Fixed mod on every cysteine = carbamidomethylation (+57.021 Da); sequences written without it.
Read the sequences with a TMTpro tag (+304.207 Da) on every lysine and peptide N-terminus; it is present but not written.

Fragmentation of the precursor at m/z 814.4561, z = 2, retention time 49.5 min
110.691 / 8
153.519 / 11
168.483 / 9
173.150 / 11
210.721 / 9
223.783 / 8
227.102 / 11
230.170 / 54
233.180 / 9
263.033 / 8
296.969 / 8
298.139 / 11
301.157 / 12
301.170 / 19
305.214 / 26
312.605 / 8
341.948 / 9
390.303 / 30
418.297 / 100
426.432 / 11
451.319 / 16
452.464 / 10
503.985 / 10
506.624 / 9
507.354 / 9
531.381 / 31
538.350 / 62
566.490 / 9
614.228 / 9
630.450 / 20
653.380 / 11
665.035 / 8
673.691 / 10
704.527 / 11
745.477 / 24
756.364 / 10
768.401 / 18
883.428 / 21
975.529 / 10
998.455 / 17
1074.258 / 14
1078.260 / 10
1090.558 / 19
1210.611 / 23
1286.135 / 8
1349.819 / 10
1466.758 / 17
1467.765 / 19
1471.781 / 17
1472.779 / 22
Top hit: IIVDDDDSK, very high, 99%
Mods: only the fixed ones; Calculated mass: 1626.8962 Da; Explained intensity: 50%; Cleavages seen: 8 of 8; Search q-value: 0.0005; From protein: Maspardin (SPG21, Q9NZD8); Protein's organism: Homo sapiens; Observed mass: 1626.898 Da
Interpreted peaks: {"intact tag": 305.214, "a1": 390.303, "b1": 418.297, "y1": 451.319, "b2": 531.381, "y2": 538.350, "b3": 630.450, "y3": 653.380, "b4": 745.477, "y4": 768.401, "y5": 883.428, "b6": 975.529, "y6": 998.455, "b7": 1090.558, "y8": 1210.611}

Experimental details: Taxonomy: Homo sapiens. Sample conditions: run type: fraction series; extract: whole proteome (no phospho-enrichment); tmt channels: vehicle (DMSO) or ALK inhibitor (AL1), monoculture or coculture with fibroblasts, 4 replicates each; fraction: 11. Proteolytic enzyme: trypsin. Which instrument and fragmentation? Q Exactive and HCD.